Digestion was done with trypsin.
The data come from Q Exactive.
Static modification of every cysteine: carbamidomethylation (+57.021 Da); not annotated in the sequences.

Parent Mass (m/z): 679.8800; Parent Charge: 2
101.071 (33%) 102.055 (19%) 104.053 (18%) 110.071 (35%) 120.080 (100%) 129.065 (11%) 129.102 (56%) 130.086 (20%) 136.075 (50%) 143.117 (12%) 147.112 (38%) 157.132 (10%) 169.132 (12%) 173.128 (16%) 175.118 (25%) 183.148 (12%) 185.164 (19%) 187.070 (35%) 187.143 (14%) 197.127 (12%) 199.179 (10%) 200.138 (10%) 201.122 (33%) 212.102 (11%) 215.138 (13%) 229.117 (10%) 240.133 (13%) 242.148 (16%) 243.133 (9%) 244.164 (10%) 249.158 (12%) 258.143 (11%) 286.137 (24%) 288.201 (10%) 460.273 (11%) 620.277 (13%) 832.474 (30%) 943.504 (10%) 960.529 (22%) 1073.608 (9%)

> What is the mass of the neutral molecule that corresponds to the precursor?
Take the m/z, subtract 1.00728, multiply what remains by 2, and you get 1357.745 Da.

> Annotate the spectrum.
imm Q (101.071), a1 (102.055), y1-18 (129.102), y1-17 (130.086), y1 (147.112), b2 (187.070), a3 (258.143), b3 (286.137), y4 (460.273), y8 (832.474), y9-17 (943.504), y9 (960.529), y10 (1073.608)

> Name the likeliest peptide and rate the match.
- EGVLQSTLAALEK (0.99)

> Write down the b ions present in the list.
b2 and b3.

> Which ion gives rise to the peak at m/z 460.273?
What appears at m/z 460.273 is y4, namely the last 4 residues (ALEK), charge 1+.

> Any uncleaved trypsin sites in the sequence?
Zero.

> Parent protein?
E3 ubiquitin protein ligase (RNF40, A0A671W5H6), residues 874 to 886.